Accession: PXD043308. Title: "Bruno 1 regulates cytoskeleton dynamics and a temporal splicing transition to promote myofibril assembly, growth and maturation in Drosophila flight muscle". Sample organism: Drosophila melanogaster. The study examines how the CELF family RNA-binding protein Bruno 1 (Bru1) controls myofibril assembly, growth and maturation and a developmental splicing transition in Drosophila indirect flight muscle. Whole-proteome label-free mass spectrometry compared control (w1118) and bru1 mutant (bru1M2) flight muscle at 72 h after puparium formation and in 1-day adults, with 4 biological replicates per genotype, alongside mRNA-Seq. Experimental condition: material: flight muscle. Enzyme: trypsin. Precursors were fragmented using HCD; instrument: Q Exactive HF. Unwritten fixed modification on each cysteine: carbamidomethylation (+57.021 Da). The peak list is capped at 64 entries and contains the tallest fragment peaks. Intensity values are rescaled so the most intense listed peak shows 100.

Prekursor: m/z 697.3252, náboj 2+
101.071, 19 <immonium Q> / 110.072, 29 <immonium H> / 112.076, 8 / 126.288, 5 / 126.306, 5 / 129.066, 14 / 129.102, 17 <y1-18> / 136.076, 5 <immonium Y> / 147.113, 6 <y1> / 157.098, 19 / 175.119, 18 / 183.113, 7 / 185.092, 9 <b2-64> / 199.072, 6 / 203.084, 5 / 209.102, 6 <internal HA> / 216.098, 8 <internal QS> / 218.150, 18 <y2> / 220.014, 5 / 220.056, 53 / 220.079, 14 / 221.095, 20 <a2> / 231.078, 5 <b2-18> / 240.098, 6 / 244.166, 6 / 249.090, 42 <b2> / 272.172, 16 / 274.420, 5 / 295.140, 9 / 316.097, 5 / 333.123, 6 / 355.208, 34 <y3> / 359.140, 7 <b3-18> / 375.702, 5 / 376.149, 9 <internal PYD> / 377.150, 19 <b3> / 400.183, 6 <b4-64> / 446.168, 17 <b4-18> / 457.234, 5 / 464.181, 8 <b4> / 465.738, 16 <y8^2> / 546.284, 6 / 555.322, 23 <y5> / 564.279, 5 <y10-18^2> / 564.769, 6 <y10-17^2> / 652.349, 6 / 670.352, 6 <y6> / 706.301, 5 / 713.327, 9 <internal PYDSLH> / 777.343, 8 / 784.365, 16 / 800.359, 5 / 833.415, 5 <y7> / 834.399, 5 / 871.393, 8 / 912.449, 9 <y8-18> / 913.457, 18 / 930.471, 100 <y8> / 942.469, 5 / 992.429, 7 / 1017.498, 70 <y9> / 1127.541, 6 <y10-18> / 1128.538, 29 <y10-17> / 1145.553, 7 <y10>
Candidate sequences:
1. M(ox)TQSPYDSLHAK, high, 99%
Modifications: oxidation on M1 | Monoisotopic mass: 1392.6344 Da | Precursor mass error: +1.1 ppm | Explained intensity: 65% | Bond coverage: 9 of 11 | Precursor neutral mass: 1392.636 Da